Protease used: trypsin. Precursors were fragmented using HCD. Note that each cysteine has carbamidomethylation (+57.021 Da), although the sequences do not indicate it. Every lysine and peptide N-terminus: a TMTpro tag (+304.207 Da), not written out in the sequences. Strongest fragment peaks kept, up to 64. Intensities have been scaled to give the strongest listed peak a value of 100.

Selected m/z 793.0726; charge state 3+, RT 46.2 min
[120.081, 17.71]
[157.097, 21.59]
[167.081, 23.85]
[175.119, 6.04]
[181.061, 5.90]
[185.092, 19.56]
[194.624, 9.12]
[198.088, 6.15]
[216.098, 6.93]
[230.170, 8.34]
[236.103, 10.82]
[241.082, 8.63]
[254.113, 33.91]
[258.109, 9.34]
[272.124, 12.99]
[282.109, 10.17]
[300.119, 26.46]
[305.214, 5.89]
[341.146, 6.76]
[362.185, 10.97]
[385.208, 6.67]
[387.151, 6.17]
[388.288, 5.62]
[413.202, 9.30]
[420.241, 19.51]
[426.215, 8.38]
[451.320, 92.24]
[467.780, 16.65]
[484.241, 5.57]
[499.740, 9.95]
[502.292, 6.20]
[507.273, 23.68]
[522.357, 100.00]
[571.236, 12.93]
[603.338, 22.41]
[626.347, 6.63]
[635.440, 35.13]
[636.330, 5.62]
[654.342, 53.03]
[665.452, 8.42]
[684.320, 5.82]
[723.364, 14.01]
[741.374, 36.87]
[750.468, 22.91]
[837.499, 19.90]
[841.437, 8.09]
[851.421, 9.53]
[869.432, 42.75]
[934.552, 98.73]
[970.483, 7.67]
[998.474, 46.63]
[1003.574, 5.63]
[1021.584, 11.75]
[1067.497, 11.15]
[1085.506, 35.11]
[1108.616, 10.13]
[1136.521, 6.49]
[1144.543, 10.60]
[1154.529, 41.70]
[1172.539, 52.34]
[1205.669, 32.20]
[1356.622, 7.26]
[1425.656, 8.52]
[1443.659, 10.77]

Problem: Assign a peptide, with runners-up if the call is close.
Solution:
  DSFSQESSPSSPSDLAK (almost certain, 99%)

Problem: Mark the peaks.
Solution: 451.320: y1; 522.357: y2; 635.440: y3; 750.468: y4; 837.499: y5; 934.552: y6; 467.780: y6++; 1021.584: y7; 1108.616: y8; 1205.669: y9; 603.338: y9++; 420.241: b1; 507.273: b2; 654.342: b3; 741.374: b4; 869.432: b5; 998.474: b6; 1085.506: b7; 1172.539: b8; 1356.622: b10; 1443.659: b11; 1003.574: y7-H2O; 502.292: y7-H2O++; 970.483: y16-H2O++; 636.330: b3-H2O; 723.364: b4-H2O; 851.421: b5-H2O; 1067.497: b7-H2O; 1154.529: b8-H2O; 1425.656: b11-H2O; 626.347: a3; 841.437: a5; 1144.543: a8; 157.097: int(SP-CO); 167.081: int(SP-H2O); 185.092: int(SP); 198.088: int(SQ-H2O); 216.098: int(SQ); 254.113: int(SSP-H2O); 258.109: int(QE); 272.124: int(SSP); 282.109: int(PSD-H2O); 300.119: int(PSD); 387.151: int(SPSD); 413.202: int(PSDL); 484.241: int(PSDLA); 571.236: int(PSSPSD); 120.081: F immonium; 305.214: cleaved tag

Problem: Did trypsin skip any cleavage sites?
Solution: There are none.